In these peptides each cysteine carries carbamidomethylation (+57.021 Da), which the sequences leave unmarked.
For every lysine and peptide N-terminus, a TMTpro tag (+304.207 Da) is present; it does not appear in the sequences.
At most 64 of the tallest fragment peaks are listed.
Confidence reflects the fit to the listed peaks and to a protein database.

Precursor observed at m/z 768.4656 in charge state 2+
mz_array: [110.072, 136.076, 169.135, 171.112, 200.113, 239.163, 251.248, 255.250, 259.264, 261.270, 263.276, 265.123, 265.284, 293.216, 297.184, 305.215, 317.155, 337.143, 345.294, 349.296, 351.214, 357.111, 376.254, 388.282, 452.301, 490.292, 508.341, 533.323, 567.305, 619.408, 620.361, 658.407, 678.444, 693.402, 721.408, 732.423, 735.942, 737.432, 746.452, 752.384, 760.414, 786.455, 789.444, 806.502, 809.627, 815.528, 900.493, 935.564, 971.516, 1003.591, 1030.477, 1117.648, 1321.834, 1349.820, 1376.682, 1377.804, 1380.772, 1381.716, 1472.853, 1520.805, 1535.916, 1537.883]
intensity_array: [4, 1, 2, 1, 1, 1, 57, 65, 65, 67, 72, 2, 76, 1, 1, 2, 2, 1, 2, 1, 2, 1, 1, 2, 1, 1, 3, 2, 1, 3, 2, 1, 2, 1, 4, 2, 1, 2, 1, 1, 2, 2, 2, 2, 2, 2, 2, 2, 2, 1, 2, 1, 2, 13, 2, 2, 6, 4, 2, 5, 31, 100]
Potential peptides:
#1 IDSTPVKPA | 0.55
#2 other | 0.45
Observed mass: 1534.917 Da
What each peak is:
1535.92,parent
1349.82,b7
721.41,b4
619.41,y3
815.53,y5
620.36,b3
1321.83,a7
305.22,tag ion
533.32,b2
1003.59,y7

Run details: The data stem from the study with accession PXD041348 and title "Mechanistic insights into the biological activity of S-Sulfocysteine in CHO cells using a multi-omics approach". Material from Cricetulus griseus was analysed. Recorded for this sample: run type: fraction series; strain: CHO-K1 GS; material: cells; extract: tryptic peptides, high pH reversed-phase fraction; fraction: fraction 3. The enzyme used for digestion was trypsin. Instrument: timsTOF Pro.